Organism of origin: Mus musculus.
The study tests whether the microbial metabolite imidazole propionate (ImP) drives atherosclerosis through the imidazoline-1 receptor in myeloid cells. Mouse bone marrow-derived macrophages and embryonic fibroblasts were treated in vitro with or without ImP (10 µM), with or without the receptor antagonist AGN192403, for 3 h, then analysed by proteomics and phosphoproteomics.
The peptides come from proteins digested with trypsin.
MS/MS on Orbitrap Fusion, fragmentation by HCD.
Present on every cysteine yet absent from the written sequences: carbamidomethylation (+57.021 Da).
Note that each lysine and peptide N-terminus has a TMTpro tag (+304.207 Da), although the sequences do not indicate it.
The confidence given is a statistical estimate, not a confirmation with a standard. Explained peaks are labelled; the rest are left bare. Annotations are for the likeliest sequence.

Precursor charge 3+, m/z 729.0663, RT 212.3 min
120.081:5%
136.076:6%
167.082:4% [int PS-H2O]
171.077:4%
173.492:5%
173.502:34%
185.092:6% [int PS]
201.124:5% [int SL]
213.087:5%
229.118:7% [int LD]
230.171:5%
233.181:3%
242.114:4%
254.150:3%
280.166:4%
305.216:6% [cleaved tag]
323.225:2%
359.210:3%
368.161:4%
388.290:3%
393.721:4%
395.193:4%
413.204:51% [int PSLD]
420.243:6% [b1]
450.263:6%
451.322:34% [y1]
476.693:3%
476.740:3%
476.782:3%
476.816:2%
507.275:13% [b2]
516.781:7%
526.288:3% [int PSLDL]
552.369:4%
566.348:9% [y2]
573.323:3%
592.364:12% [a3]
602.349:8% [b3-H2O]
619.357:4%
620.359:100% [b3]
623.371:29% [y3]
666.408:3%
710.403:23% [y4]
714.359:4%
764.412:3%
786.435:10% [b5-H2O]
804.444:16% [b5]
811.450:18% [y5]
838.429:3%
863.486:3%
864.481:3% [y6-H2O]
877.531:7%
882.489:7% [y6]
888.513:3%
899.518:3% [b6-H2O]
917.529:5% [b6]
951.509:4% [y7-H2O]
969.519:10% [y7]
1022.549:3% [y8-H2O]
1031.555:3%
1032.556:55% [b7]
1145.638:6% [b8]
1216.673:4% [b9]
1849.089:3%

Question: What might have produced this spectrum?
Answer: {"DSLPSLDLASATSGDK": 0.99}